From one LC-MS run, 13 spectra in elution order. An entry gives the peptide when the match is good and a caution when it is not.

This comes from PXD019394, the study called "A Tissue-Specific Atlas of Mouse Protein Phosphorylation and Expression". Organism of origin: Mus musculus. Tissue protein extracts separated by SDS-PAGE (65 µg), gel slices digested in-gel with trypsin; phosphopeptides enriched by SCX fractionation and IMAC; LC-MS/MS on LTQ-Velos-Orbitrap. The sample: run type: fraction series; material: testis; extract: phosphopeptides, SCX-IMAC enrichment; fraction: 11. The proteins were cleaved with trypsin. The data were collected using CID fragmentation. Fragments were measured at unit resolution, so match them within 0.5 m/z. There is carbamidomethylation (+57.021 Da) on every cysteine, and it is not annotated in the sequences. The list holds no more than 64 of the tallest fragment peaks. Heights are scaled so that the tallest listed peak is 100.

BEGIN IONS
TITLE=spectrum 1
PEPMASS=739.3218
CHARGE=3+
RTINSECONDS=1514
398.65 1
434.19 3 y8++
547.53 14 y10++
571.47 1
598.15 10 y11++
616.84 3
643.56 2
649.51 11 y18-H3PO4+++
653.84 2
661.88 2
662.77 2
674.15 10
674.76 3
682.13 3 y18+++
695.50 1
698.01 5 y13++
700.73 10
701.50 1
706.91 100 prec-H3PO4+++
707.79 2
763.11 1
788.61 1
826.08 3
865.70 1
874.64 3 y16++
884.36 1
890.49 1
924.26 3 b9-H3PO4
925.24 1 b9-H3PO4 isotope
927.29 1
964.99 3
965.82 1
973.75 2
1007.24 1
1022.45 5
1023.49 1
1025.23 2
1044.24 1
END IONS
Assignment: TAS[Phospho]EGS[Phospho]EAETPEAPKQPAKK - low / TAS[Phospho]EGSEAET[Phospho]PEAPKQPAKK - very low / T[Phospho]ASEGS[Phospho]EAETPEAPKQPAKK - very low / TASEGS[Phospho]EAET[Phospho]PEAPKQPAKK - very low
The fragments leave the site open.

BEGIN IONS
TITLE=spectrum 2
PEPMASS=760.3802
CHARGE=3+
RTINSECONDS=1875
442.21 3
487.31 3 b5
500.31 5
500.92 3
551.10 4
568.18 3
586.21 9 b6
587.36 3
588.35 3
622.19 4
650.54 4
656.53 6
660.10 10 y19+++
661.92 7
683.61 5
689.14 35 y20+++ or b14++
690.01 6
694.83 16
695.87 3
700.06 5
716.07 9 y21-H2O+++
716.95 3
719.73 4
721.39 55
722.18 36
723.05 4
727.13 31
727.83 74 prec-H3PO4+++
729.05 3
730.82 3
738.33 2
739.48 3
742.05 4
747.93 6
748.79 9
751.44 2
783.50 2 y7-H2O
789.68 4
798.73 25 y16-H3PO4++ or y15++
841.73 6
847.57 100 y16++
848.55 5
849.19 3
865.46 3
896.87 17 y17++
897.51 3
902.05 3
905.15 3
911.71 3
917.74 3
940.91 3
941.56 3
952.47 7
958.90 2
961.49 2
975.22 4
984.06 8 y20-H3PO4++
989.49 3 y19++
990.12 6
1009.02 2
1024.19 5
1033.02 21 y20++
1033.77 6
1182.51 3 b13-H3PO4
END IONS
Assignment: DVSGQVPSAGKSS[Phospho]PTVDKAQLK - medium / DVSGQVPSAGKS[Phospho]SPTVDKAQLK - very low / DVSGQVPS[Phospho]AGKSSPTVDKAQLK - very low
The fragments leave the site open.
Species: Mus musculus

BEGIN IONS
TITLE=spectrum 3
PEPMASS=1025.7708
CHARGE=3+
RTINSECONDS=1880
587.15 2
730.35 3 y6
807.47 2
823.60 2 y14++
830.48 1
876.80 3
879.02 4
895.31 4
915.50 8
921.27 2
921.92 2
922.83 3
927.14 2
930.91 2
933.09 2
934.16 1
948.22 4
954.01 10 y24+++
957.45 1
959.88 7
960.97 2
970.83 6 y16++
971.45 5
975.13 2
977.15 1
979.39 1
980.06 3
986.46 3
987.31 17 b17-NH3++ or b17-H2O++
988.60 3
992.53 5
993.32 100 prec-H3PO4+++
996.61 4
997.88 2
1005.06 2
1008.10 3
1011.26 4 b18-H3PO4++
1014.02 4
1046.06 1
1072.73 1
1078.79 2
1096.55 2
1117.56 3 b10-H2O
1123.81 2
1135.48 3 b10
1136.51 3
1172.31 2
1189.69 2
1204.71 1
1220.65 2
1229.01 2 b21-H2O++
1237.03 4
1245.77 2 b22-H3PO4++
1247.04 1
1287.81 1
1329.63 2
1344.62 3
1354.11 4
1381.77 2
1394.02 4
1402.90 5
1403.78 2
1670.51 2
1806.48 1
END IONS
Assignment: TDDSQEKTDDS[Phospho]QETQDSQKVELSEPR - low / T[Phospho]DDSQEKTDDSQETQDSQKVELSEPR - very low / TDDS[Phospho]QEKTDDSQETQDSQKVELSEPR - very low / TDDSQEKTDDSQET[Phospho]QDSQKVELSEPR - very low
The fragments leave the site open.
Species: Mus musculus

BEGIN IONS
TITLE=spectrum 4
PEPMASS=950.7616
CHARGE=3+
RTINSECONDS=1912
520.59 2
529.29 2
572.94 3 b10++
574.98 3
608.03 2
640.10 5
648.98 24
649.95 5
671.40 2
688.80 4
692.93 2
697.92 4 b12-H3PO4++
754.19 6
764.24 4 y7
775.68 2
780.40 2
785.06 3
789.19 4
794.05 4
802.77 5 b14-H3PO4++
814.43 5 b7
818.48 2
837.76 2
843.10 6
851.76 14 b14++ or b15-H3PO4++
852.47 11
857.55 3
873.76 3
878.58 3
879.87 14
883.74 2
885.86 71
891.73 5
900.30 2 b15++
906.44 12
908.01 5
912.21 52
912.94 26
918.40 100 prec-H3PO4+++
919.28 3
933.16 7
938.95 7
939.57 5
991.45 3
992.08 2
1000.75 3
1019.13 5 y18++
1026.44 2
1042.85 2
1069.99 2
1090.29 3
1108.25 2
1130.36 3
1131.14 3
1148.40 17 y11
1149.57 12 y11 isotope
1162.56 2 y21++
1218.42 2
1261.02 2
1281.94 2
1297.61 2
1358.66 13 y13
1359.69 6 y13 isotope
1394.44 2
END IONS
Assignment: LREQGTESRSS[Phospho]T[Phospho]PLPTVSSSAENTR - very low / LREQGTESRS[Phospho]ST[Phospho]PLPTVSSSAENTR - very low / LREQGTES[Phospho]RSST[Phospho]PLPTVSSSAENTR - very low / LREQGTESRS[Phospho]S[Phospho]TPLPTVSSSAENTR - very low
The fragments leave the site open.

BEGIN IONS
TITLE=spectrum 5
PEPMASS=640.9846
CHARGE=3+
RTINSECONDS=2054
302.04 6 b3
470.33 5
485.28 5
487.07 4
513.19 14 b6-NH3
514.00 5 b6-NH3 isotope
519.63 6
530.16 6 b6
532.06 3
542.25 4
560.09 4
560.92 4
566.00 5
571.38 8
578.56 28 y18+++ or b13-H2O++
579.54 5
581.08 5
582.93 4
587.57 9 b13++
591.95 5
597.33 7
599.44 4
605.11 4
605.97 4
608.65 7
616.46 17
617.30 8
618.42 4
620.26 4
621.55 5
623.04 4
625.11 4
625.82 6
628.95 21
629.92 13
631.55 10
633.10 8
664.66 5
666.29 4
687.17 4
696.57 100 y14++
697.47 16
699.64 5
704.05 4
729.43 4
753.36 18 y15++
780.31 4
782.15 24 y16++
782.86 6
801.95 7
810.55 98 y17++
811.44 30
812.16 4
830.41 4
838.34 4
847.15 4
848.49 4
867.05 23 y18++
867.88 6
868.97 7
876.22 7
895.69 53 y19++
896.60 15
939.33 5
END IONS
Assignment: MGLGGNPYGPAGTGKTESVK - fairly high
Modifications: none
Chemical formula: C82H133N23O28S
Precursor error: -4.8 ppm
Species: Mus musculus

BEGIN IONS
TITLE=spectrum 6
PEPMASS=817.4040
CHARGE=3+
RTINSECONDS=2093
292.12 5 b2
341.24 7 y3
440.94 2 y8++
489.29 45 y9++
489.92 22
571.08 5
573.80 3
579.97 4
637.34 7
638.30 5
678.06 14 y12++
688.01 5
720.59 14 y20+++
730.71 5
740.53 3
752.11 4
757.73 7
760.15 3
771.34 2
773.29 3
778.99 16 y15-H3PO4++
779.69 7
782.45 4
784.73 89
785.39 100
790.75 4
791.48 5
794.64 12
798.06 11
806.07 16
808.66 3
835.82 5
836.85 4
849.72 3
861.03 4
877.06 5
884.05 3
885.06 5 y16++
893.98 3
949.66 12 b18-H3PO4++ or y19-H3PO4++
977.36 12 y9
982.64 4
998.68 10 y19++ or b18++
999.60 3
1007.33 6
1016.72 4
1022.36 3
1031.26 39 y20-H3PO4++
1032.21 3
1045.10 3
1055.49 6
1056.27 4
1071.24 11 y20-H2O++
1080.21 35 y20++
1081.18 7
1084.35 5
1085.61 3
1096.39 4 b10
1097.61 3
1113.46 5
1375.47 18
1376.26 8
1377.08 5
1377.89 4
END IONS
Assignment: YQYGGLNSGRPVT[Phospho]PPRTANPPK - fairly high
Modifications: phosphorylation on T13
Chemical formula: C105H165N32O34P
Precursor error: -0.1 ppm
Species: Mus musculus

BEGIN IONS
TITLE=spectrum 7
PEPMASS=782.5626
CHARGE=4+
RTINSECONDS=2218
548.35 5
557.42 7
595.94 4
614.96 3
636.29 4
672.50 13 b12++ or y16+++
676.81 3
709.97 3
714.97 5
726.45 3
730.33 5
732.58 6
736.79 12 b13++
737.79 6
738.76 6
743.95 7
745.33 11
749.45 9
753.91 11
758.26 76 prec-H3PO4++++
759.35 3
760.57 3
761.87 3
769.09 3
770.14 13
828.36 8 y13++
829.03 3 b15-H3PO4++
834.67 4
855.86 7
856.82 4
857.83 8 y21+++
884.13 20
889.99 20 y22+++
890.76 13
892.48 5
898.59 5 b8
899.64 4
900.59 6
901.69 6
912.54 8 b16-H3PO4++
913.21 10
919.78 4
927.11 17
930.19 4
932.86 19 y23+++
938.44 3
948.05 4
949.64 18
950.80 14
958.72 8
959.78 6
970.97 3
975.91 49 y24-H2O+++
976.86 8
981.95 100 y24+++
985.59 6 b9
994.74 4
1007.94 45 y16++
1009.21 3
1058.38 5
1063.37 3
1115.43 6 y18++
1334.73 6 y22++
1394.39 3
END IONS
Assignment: ALFKPPEDSQDDES[Phospho]DS[Phospho]DAEEEQTTKR - very low / ALFKPPEDSQDDES[Phospho]DSDAEEEQTT[Phospho]KR - very low / ALFKPPEDSQDDES[Phospho]DSDAEEEQT[Phospho]TKR - very low / ALFKPPEDSQDDESDS[Phospho]DAEEEQTT[Phospho]KR - very low
The fragments leave the site open.

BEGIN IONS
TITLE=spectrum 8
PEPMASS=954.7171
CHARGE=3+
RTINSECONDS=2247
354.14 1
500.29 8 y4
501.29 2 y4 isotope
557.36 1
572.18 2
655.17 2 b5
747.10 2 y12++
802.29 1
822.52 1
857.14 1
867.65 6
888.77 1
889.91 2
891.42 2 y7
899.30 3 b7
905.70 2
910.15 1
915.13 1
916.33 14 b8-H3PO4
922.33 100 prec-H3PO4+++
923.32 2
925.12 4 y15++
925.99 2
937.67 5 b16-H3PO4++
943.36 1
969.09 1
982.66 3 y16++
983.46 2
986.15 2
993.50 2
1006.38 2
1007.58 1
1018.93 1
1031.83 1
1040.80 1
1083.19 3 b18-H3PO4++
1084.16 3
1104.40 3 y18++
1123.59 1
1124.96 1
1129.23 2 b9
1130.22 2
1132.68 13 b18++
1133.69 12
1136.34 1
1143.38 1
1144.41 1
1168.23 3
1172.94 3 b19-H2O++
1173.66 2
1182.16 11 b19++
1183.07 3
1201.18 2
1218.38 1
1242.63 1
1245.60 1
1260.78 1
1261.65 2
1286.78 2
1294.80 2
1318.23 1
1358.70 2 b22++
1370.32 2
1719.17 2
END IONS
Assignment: SRS[Phospho]EDEDDDLQYADHDYEVPQQK - medium / S[Phospho]RSEDEDDDLQYADHDYEVPQQK - very low
The fragments leave the site open.
Species: Mus musculus

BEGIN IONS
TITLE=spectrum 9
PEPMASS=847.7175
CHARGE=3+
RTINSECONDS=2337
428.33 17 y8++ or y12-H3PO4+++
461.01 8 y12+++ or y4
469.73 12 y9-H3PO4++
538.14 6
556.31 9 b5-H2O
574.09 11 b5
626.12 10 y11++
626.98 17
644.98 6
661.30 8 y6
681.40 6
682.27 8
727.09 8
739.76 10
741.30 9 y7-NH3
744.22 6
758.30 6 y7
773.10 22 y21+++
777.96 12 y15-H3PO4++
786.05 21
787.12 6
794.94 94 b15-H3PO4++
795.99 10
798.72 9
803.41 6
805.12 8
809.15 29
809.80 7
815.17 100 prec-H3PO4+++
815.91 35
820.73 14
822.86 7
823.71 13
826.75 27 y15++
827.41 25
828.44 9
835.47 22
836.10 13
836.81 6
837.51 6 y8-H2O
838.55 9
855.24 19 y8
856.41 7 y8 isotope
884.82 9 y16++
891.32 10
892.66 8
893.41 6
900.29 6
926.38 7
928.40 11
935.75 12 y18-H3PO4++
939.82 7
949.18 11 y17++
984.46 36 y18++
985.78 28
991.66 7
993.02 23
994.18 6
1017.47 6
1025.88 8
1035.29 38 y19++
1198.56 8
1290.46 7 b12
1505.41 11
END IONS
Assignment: [Gln->pyro-Glu]-QLTFTAEDSGKESKT[Phospho]PPAEGQEK - low / [Gln->pyro-Glu]-QLTFTAEDSGKES[Phospho]KTPPAEGQEK - very low / [Gln->pyro-Glu]-QLTFTAEDS[Phospho]GKESKTPPAEGQEK - very low
The fragments leave the site open.
Species: Mus musculus

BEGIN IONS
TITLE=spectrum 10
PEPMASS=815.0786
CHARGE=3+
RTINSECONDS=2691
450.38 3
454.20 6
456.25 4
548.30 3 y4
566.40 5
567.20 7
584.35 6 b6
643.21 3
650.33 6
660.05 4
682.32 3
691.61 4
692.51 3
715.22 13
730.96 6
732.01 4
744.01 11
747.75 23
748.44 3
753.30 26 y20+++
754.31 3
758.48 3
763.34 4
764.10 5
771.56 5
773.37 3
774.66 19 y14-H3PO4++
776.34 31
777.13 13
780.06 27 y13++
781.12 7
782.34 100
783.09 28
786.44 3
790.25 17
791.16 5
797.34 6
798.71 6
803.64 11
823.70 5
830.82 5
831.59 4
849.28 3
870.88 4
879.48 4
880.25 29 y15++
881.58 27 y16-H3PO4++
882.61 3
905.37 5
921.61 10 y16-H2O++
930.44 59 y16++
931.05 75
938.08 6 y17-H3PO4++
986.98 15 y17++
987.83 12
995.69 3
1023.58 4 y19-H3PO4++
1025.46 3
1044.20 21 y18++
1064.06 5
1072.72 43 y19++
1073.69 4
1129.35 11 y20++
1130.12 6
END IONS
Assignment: VSIGNITLSPAVSRHS[Phospho]PVQMNR - medium / VSIGNITLSPAVS[Phospho]RHSPVQMNR - very low / VSIGNITLS[Phospho]PAVSRHSPVQMNR - very low
The fragments leave the site open.
Species: Mus musculus

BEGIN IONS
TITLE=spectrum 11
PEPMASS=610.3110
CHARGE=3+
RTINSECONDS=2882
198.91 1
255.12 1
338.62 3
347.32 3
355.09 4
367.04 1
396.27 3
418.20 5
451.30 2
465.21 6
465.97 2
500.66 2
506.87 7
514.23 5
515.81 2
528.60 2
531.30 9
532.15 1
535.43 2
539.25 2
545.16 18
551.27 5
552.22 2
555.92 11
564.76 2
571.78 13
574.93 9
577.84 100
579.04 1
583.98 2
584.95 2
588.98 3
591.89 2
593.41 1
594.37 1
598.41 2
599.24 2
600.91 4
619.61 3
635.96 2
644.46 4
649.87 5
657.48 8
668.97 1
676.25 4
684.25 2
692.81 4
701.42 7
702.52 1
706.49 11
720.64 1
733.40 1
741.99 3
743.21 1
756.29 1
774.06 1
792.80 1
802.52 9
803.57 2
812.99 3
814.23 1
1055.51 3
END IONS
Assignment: unassigned

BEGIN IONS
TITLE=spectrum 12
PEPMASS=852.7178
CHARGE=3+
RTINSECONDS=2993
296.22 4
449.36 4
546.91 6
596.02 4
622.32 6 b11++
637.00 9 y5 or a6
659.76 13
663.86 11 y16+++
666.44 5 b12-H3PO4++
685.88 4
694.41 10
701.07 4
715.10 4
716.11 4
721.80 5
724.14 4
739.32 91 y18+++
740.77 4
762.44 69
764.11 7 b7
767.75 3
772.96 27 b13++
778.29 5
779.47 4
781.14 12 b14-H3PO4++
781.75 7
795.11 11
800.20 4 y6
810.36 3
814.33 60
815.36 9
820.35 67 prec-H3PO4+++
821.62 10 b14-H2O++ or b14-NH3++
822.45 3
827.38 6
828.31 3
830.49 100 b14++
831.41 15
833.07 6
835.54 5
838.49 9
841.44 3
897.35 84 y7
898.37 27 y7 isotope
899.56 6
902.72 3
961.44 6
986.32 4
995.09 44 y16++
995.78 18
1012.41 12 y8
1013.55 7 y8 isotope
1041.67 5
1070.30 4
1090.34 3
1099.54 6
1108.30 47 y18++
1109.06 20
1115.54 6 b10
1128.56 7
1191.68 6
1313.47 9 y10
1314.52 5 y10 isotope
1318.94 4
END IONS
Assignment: SSS[Phospho]PEPVTHLKWDDPYYDIAR - low / S[Phospho]SSPEPVTHLKWDDPYYDIAR - very low / SS[Phospho]SPEPVTHLKWDDPYYDIAR - very low
The fragments leave the site open.
Species: Mus musculus

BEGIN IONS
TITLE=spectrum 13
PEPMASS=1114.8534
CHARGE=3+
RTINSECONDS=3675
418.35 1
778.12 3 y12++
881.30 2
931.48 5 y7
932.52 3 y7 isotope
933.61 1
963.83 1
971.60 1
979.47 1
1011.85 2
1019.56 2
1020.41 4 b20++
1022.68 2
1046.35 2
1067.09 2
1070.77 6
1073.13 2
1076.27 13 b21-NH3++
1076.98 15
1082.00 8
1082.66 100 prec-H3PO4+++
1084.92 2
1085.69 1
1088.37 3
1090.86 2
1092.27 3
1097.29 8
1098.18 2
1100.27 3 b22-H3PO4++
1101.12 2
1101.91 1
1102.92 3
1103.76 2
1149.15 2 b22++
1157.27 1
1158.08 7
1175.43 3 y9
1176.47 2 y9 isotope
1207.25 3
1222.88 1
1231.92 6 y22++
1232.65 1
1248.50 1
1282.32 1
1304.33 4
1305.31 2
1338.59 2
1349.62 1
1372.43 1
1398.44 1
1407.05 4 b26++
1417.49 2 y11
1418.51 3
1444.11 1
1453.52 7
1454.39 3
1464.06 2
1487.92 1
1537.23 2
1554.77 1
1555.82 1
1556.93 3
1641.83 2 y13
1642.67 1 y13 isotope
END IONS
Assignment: RNSGSS[Phospho]LVSSSSASSNLSHLEEDTWILWGR - very low / RNSGS[Phospho]SLVSSSSASSNLSHLEEDTWILWGR - very low / RNS[Phospho]GSSLVSSSSASSNLSHLEEDTWILWGR - very low / RNSGSSLVS[Phospho]SSSASSNLSHLEEDTWILWGR - very low
The fragments leave the site open.